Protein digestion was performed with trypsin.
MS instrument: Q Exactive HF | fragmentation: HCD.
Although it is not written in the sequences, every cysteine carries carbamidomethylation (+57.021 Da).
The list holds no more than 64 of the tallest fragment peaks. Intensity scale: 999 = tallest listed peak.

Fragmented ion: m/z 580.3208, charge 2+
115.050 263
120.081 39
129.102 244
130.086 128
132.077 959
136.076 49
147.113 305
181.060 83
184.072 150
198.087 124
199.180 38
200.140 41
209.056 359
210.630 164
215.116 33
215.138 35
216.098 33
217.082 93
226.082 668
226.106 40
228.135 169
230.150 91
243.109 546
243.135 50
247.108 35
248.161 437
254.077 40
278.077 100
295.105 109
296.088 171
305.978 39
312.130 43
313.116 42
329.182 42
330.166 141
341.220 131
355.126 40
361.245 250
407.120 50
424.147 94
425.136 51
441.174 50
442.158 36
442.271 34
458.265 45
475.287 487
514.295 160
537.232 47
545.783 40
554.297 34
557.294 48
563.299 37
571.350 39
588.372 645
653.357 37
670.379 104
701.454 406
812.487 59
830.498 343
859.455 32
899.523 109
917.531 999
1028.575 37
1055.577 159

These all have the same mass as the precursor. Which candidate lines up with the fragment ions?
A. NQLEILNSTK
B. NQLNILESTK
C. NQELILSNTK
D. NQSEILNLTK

Best fit: D
b and y ions matched to peaks: 4 for A, 4 for B, 4 for C and 9 for D.

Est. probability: 0.99
Explained peaks: y8 at 917.531, b2-NH3 at 226.082, y5 at 588.372, b2 at 243.109, y4 at 475.287, y2 at 248.161, y6 at 701.454, y7 at 830.498, y1 at 147.113, y3 at 361.245, y1-H2O at 129.102, int(LN) at 228.135, y9-H2O++ at 514.295, int(SEI) at 330.166, int(ILN) at 341.220, y1-NH3 at 130.086, int(QS-H2O) at 198.087, y8-H2O at 899.523, int(SE) at 217.082, y2-H2O at 230.150, y7-H2O at 812.487, b4-H2O at 441.174, int(EI) at 243.135, y4-NH3 at 458.265, b3-H2O at 312.130, b3-NH3 at 313.116, int(NLT) at 329.182, int(LN-CO) at 200.140, y5-NH3 at 571.350, b4-NH3 at 442.158, int(LT) at 215.138, int(QS) at 216.098, a2 at 215.116